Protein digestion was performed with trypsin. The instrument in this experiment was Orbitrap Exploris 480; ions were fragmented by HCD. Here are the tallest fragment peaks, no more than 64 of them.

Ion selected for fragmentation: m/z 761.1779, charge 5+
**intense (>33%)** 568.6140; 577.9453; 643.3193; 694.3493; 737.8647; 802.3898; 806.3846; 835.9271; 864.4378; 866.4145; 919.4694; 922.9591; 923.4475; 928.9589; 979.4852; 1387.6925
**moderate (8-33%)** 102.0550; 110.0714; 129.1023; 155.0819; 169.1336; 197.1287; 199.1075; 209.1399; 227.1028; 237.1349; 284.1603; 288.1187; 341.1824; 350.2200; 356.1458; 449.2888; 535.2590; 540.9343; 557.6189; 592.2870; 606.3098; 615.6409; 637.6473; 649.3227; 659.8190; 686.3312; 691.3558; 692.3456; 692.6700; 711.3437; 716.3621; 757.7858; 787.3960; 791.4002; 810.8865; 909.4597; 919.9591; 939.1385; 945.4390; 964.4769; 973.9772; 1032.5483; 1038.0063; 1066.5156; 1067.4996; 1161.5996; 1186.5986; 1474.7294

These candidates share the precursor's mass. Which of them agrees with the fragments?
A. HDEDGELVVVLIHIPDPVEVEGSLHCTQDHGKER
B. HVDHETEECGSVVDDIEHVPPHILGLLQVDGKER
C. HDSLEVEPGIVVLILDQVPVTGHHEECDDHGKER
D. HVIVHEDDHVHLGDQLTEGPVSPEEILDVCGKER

D, that is, HVIVHEDDHVHLGDQLTEGPVSPEEILDVCGKER. Totals of matched b and y ions: 0 for A, 1 for B, 0 for C and 33 for D.

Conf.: very strong
Identified fragments:
* 737.86 = y13^2
* 577.95 = b15^3
* 694.35 = y12^2
* 864.44 = y16^2
* 866.41 = b15^2
* 835.93 = y15^2
* 1387.69 = y12
* 806.38 = y7
* 802.39 = b14^2
* 922.96 = b16^2
* 919.47 = y8
* 979.49 = y18^2
* 928.96 = y17^2
* 1066.52 = b19^2
* 110.07 = imm H
* 237.13 = b2
* 557.62 = y15^3
* 535.26 = b14^3
* 615.64 = b16^3
* 209.14 = a2
* 592.29 = y5
* 169.13 = PV-28 internal
* 964.48 = b17-18^2
* 691.36 = y6
* 711.34 = b19^3
* 227.10 = PE internal
* 1038.01 = b18^2
* 659.82 = b11^2
* 649.32 = b17^3
* 787.40 = y14^2
* 1032.55 = y9
* 919.96 = y17-18^2
* 356.15 = PEE internal
* 155.08 = GP internal
* 1474.73 = y13
* 716.36 = b12^2
* 284.16 = PVS internal
* 449.29 = b4
* 350.22 = b3
* 197.13 = PV internal
* 1161.60 = y10
* 288.12 = TEG internal
* 341.18 = GPVS internal
* 692.35 = b18^3
* 199.11 = PE-28 internal
* 945.44 = b8
* 102.06 = imm E